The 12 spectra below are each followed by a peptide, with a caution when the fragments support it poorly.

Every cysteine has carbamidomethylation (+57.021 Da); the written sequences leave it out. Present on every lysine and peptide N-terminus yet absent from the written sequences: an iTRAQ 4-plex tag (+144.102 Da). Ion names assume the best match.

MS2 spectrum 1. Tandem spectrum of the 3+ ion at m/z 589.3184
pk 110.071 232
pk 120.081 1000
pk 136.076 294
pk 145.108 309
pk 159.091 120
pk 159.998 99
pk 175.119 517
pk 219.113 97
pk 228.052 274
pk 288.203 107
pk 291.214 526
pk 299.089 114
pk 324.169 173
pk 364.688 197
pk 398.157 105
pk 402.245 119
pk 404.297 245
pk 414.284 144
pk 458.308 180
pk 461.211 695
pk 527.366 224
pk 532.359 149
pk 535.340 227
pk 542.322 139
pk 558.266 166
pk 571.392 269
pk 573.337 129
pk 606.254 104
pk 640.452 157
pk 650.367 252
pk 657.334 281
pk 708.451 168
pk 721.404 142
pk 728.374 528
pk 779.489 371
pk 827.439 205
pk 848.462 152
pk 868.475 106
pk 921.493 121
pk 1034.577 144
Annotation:
Imm-F: 120.08
b3: 461.21
b6: 728.37
y1: 291.21
whole tag: 145.11
b5: 657.33
y4: 650.37
y2: 404.30
y3: 535.34
b7: 827.44
b4: 558.27
y5: 721.40
y7-H2O: 921.49
y6: 868.48
internal AF: 219.11
Proposed sequence: SNDPVAVAFADMLK (prob. 99%)
Explained intensity: 51% | Order not fixed by the main ion series: S1-D3

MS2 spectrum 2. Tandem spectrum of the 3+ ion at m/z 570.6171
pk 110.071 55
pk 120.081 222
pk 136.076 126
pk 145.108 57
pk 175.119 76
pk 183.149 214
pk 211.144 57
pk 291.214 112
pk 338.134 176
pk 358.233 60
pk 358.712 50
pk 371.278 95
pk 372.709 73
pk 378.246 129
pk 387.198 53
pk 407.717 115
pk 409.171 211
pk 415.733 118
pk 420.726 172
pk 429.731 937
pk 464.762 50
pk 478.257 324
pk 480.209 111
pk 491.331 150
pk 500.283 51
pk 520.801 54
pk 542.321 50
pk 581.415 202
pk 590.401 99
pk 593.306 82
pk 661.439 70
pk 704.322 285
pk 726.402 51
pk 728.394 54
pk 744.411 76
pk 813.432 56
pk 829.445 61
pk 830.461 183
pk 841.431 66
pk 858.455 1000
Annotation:
b5: 704.32
y1: 175.12
y7-CH4SO: 829.45
whole tag: 145.11
y6-CH4SO: 728.39
y3-CH4SO: 387.20
y4-CH4SO: 500.28
Proposed sequence: SDLEDITDLIEM(ox)R (prob. 60%) or none of these (prob. 40%)

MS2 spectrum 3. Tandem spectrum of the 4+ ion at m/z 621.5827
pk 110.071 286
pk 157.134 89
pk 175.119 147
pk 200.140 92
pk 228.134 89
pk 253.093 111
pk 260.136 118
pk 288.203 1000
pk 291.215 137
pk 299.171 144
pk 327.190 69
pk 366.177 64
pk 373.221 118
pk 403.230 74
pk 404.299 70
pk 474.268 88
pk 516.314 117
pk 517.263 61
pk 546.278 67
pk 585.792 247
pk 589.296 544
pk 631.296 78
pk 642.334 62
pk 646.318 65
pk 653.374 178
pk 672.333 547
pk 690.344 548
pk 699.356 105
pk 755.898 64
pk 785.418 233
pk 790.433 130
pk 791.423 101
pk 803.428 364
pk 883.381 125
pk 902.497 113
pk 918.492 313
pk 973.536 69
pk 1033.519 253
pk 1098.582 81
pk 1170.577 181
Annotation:
y2: 288.20
b5: 690.34
b5-H2O: 672.33
b4: 589.30
b6: 803.43
y8: 918.49
Imm-H: 110.07
y9: 1033.52
y10^2+: 585.79
b6-H2O: 785.42
y10: 1170.58
y5: 653.37
y1: 175.12
internal AIN: 299.17
y6: 790.43
b1: 260.14
b2: 373.22
y4: 516.31
b7: 902.50
internal HD: 253.09
y12^2+: 699.36
y14^2+: 791.42
internal IN-CO: 200.14
internal IN: 228.13
b3: 474.27
y3: 403.23
y5^2+: 327.19
b8: 973.54
y13^2+: 755.90
internal IHD: 366.18
y11^2+: 642.33
y9^2+: 517.26
Proposed sequence: DITDTLVAINIHDGAHHLDLR (prob. 99%)
Explained intensity: 90% | Order not fixed by the main ion series: G14-A15

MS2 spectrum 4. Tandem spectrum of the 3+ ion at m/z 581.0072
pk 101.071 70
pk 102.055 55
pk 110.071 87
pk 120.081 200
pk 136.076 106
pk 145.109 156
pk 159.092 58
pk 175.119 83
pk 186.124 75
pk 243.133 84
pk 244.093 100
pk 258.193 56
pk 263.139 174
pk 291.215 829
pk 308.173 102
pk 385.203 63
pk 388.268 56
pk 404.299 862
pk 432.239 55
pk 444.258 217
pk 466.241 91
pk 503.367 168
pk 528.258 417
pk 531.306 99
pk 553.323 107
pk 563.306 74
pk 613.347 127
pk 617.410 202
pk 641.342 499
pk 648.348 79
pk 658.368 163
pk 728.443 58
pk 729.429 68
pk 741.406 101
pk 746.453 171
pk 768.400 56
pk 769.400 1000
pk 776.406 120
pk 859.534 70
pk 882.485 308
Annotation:
b5: 769.40
y2: 404.30
y1: 291.22
b4: 641.34
b3: 528.26
b6: 882.49
y4: 617.41
y5: 746.45
y3: 503.37
whole tag: 145.11
a4: 613.35
Imm-Y: 136.08
b1: 308.17
a5: 741.41
internal EN: 244.09
internal LE: 243.13
y6: 859.53
Imm-Q: 101.07
y5-NH3: 729.43
y5-H2O: 728.44
Imm-E: 102.06
Proposed sequence: YYGLQILENVIK (prob. 99%)
Explained intensity: 74% | Order not fixed by the main ion series: Y2-G3

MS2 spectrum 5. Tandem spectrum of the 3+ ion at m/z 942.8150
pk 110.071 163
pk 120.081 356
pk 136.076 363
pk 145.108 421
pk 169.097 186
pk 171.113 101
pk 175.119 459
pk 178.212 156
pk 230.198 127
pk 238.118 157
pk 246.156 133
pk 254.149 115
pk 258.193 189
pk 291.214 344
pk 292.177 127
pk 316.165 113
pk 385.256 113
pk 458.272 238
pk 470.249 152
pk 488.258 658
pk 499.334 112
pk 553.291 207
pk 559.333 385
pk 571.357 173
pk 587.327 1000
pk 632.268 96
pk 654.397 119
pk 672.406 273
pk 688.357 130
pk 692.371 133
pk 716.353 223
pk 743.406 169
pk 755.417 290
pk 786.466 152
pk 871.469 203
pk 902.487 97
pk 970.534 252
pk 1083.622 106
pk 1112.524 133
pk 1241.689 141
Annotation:
y1: 175.12
whole tag: 145.11
Imm-F: 120.08
b5: 672.41
b3: 458.27
b1: 258.19
b4: 571.36
Imm-H: 110.07
y2: 246.16
y10: 1112.52
a1: 230.20
b5-H2O: 654.40
Proposed sequence: LAELTPGFSGADIANICNEAALHAAR (prob. 90%)
Explained intensity: 31% | Order not fixed by the main ion series: A2-E3, P6-I16, C17-A24

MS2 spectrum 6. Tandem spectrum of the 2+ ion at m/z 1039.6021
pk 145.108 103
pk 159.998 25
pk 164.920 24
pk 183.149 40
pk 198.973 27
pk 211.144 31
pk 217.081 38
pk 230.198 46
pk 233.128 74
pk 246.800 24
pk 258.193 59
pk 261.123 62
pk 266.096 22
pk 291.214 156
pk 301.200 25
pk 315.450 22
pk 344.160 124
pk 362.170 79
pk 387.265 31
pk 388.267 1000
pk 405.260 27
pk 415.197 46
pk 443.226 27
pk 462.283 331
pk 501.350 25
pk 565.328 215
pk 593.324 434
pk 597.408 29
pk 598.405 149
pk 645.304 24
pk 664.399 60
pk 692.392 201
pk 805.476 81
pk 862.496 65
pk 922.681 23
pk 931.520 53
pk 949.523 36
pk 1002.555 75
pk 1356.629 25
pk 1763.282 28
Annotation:
y2: 388.27
b4: 593.32
b3: 462.28
a4: 565.33
b5: 692.39
y1: 291.21
y4: 598.41
internal PYT-H2O: 344.16
whole tag: 145.11
b6: 805.48
internal PYT: 362.17
b9-H2O: 1002.56
internal PY-CO: 233.13
b7: 862.50
internal PY: 261.12
a5: 664.40
b1: 258.19
b8-H2O: 931.52
a1: 230.20
internal PL-CO: 183.15
b8: 949.52
internal PL: 211.14
b2: 405.26
y3: 501.35
Proposed sequence: LFGMVLGSAPYTVPLPK (prob. 99%)
Explained intensity: 89% | Order not fixed by the main ion series: A9-V13

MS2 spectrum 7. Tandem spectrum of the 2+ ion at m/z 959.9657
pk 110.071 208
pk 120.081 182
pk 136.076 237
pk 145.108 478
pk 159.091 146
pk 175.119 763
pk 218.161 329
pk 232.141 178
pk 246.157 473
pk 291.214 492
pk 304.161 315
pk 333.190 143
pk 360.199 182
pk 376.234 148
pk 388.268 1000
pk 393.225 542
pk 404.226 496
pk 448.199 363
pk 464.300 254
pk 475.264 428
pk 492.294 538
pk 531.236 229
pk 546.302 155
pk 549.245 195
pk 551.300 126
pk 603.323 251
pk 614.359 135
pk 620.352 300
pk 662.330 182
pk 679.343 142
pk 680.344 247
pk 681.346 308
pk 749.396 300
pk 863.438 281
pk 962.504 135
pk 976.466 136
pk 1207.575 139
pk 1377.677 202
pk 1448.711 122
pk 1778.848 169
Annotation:
y1: 175.12
b2: 393.23
b3: 492.29
whole tag: 145.11
b1: 246.16
a1: 218.16
y2: 304.16
b5: 749.40
b4: 620.35
b6: 863.44
a3: 464.30
b4-NH3: 603.32
Imm-Y: 136.08
Imm-F: 120.08
y5: 679.34
b7: 962.50
Proposed sequence: TFVQENVYDEFVER (prob. 99%)
Explained intensity: 47% | Order not fixed by the main ion series: Y8-D9, E10-V12

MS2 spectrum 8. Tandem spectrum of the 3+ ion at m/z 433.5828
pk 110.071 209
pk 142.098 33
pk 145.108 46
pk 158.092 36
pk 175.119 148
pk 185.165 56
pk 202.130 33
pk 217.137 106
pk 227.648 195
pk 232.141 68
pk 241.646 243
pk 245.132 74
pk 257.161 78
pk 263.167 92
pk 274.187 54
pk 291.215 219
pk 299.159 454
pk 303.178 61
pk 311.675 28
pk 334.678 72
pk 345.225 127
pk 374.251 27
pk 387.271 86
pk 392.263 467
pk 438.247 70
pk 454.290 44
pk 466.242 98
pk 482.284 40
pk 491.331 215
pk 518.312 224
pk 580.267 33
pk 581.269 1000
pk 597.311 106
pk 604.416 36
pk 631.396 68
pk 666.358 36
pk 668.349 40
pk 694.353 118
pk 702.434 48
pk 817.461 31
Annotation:
b4^2+: 299.16
b3^2+: 241.65
y4: 518.31
Imm-H: 110.07
y1: 175.12
b2: 345.23
internal IM-CO: 217.14
b4: 597.31
y3: 387.27
y2-NH3: 257.16
internal IM: 245.13
b5^2+: 334.68
y5: 631.40
b1: 232.14
y2: 274.19
y6: 702.43
whole tag: 145.11
a3: 454.29
b3: 482.28
b5: 668.35
y1-NH3: 158.09
y7: 817.46
Proposed sequence: SLHDAIMIVR (prob. 99%)
Explained intensity: 46% | Order not fixed by the main ion series: none

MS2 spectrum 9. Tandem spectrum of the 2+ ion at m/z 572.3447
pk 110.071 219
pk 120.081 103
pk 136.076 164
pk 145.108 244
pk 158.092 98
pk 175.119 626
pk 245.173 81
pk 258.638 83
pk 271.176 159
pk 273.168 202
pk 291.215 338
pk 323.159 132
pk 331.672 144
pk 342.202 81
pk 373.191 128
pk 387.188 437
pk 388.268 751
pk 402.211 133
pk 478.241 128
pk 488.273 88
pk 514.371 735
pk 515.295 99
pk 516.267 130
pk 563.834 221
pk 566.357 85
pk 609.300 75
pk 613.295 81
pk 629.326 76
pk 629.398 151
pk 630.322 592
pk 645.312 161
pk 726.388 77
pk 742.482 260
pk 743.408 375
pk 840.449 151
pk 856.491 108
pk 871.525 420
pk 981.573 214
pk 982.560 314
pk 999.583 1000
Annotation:
y4: 514.37
y1: 175.12
b4: 630.32
y7: 871.53
b5: 743.41
y6: 742.48
whole tag: 145.11
precursor-NH3^2+: 563.83
b1: 273.17
y2-NH3: 271.18
y5: 629.40
b2: 402.21
b6: 856.49
b3: 515.30
y1-NH3: 158.09
b4-NH3: 613.30
a1: 245.17
internal LDL: 342.20
Proposed sequence: QELDLLLR (prob. 98%)
Explained intensity: 48% | Order not fixed by the main ion series: none

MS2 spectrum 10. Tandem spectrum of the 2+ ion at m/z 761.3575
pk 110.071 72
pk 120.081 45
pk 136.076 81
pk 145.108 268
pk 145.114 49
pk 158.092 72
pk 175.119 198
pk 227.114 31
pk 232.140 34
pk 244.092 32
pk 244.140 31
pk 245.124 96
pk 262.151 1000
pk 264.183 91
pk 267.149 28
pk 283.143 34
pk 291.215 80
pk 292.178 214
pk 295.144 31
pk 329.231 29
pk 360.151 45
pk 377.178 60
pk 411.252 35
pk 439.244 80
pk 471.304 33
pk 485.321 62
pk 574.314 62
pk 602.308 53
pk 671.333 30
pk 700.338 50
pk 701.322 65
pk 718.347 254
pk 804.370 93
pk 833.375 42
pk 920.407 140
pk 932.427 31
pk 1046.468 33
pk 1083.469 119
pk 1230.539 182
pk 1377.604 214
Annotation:
y2: 262.15
whole tag: 145.11
y6: 718.35
b1: 292.18
y1: 175.12
y10: 1230.54
y8: 920.41
y9: 1083.47
y2-NH3: 245.12
b5: 804.37
a1: 264.18
Imm-Y: 136.08
b2: 439.24
y1-NH3: 158.09
y6-NH3: 701.32
a3: 574.31
y3: 377.18
b3: 602.31
y6-H2O: 700.34
Imm-F: 120.08
y3-NH3: 360.15
y7: 833.38
a2: 411.25
b7: 1046.47
internal DQ: 244.09
y2-H2O: 244.14
b6: 932.43
b4-H2O: 671.33
Proposed sequence: FFYSDQNVDSR (prob. 99%)
Explained intensity: 83% | Order not fixed by the main ion series: none

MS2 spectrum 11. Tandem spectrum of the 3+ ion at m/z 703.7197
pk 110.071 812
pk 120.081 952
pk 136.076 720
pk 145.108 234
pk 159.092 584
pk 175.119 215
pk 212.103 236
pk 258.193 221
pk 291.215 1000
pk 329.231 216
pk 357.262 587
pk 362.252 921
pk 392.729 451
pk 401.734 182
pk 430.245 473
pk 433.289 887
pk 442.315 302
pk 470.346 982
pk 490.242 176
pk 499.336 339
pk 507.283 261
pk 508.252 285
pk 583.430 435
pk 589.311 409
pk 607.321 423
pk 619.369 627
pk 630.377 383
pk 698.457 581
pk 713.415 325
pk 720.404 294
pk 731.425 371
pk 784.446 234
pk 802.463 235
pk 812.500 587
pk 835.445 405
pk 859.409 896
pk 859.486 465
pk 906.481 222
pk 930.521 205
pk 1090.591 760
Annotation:
y1: 291.22
b3: 470.35
y2: 362.25
y3: 433.29
b8: 1090.59
Imm-Y: 136.08
y4: 619.37
b6: 812.50
b2: 357.26
Imm-W: 159.09
b5: 698.46
b4: 583.43
y6: 835.45
whole tag: 145.11
y7: 906.48
b1: 258.19
Proposed sequence: LVILDNYDLASEWAAK (prob. 99%)
Explained intensity: 52% | Order not fixed by the main ion series: Y7-D8, S11-E12

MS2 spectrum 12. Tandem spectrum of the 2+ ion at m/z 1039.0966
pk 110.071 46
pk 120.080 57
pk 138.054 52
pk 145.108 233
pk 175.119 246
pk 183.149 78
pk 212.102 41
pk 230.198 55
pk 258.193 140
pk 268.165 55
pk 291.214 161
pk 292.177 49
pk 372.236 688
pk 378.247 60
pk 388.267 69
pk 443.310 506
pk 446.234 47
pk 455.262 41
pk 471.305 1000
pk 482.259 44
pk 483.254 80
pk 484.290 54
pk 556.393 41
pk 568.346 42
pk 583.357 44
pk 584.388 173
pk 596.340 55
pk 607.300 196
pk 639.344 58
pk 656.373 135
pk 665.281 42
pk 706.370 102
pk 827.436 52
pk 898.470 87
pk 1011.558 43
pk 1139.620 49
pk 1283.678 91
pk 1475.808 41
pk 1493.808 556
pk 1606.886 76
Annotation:
b3: 471.31
b2: 372.24
y16: 1493.81
a3: 443.31
y1: 175.12
whole tag: 145.11
b4: 584.39
b1: 258.19
y6: 656.37
y14: 1283.68
y9: 898.47
internal PLGSGA: 483.25
y17: 1606.89
y6-NH3: 639.34
a1: 230.20
internal PLG: 268.17
y8: 827.44
y12: 1139.62
y4: 446.23
internal PLGVD: 482.26
y10: 1011.56
a4: 556.39
internal NP: 212.10
y16-H2O: 1475.81
Proposed sequence: INVLPLGSGAIAGNPLGVDR (prob. 99%)
Explained intensity: 80% | Order not fixed by the main ion series: P5-L6, G7-S8, G9-A10, G13-N14, P15-L16, G17-D19

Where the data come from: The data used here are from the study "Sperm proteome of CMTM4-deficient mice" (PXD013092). Source species: Mus musculus. Conditions of this sample: material: sperm; itraq mix: Cmtm4 knockout and wild type. Peptides were generated by digestion with trypsin. Instrument for these spectra: Q Exactive.